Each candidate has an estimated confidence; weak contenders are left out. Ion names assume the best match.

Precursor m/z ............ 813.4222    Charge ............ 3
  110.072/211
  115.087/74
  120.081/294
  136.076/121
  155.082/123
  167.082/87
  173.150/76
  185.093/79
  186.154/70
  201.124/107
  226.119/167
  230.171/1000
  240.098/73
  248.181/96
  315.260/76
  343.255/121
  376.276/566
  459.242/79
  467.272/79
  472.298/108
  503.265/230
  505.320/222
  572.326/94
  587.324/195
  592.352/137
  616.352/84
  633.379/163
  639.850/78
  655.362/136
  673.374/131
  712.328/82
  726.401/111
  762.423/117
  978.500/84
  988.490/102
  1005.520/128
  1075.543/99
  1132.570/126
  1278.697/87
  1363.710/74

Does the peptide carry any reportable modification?
Yes. Present: a TMT 6/10/11-plex tag on the N-terminus, deamidation on N6 and a TMT 6/10/11-plex tag on K17.

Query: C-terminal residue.
Lysine (K)

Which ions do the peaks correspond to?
[(376.276, "y1"), (505.320, "y2"), (633.379, "y3"), (762.423, "y4"), (978.500, "y6"), (1075.543, "y7"), (1132.570, "y8"), (343.255, "b1"), (472.298, "b2"), (587.324, "b3"), (1005.520, "b6"), (503.265, "b6^2"), (1363.710, "b10"), (616.352, "y3-NH3"), (726.401, "b4-NH3"), (988.490, "b6-NH3"), (315.260, "a1"), (155.082, "internal GP"), (167.082, "internal PS-H2O"), (185.093, "internal PS"), (120.081, "imm. F"), (230.171, "cleaved tag")]

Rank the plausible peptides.
[TMT6plex]-LEDRFN[Deamidated]STLGPSEEQEK[TMT6plex] - high

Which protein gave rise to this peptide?
EMILIN-1 (Emilin1, Q99K41), residues 411 to 427.